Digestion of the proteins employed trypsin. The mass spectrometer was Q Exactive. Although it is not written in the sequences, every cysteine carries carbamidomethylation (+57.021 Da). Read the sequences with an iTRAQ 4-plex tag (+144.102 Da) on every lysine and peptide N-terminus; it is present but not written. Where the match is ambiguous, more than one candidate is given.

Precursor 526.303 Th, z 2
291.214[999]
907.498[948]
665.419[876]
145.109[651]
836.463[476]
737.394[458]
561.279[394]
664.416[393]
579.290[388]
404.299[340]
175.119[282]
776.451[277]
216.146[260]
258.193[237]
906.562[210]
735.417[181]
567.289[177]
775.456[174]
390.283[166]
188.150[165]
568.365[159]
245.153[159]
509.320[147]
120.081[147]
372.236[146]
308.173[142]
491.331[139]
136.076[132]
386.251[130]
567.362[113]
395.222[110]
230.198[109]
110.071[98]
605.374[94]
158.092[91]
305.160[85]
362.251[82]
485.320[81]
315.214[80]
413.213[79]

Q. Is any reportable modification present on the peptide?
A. Nope.

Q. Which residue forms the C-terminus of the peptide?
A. R, that is, arginine.

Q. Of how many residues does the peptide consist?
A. It contains 9 residues.

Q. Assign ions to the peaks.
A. 175.119 (y1 +R), 567.289 (y5), 737.394 (y7 +GL), 836.463 (y8 +V), 216.146 (b1 +A), 315.214 (b2 +V), 372.236 (b3 +G), 485.320 (b4 +L), 158.092 (y1-NH3), 305.160 (y2-NH3), 188.150 (a1), 120.081 (F immonium), 145.109 (cleaved tag)

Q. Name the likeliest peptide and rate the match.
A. AVGLSGTFR, high

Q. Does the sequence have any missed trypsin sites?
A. There are none.

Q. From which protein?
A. Collagen alpha-1(XVIII) chain (Col18a1, P39061), residues 1629 to 1637.

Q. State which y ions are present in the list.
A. y1, y5, y7 and y8.